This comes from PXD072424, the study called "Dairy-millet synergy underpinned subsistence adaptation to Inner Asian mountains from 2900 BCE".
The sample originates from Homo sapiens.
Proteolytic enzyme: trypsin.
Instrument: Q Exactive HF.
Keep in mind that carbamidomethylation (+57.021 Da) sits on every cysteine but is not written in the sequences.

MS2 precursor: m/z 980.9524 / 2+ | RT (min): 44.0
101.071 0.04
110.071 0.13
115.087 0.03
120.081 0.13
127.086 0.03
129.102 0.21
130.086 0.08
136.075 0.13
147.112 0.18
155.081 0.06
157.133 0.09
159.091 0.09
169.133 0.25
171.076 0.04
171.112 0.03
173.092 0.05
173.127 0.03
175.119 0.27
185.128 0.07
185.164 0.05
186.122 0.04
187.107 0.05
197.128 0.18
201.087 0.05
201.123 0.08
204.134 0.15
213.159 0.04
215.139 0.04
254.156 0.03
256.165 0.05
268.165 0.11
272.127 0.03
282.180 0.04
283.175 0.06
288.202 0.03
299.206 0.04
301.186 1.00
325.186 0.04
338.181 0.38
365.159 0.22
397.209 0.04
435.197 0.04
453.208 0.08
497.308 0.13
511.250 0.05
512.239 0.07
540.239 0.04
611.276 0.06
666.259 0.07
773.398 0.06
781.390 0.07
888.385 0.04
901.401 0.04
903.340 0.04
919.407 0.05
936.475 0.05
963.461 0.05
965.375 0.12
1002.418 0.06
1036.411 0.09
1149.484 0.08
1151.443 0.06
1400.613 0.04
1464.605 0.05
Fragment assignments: 147.112 is y1 +K, 204.134 is y2 +G, 301.186 is y3 +P, 497.308 is y5 +PV, 453.208 is b4, 540.239 is b5 +S, 903.340 is b8 +TM[Oxidation]N[Deamidated], 1002.418 is b9 +V, 1149.484 is b10 +F, 1464.605 is b12 +WE, 129.102 is y1-H2O, 130.086 is y1-NH3, 186.122 is y2-H2O, 283.175 is y3-H2O, 435.197 is b4-H2O, 1400.613 is b12-CH4SO, 187.107 is a2, 338.181 is VTH internal, 110.071 is H immonium, 120.081 is F immonium, 159.091 is W immonium
Candidate: DVTHSTM[Oxidation]N[Deamidated]VFWEPVPGK [0.90]
Precursor error: -6.8 ppm; Explained intensity: 50%; Bonds covered: 9 of 16; Protein: Collagen alpha-1(XII) chain (COL12A1, Q99715); Position in protein: 1576-1592; Measured neutral mass: 1959.890 Da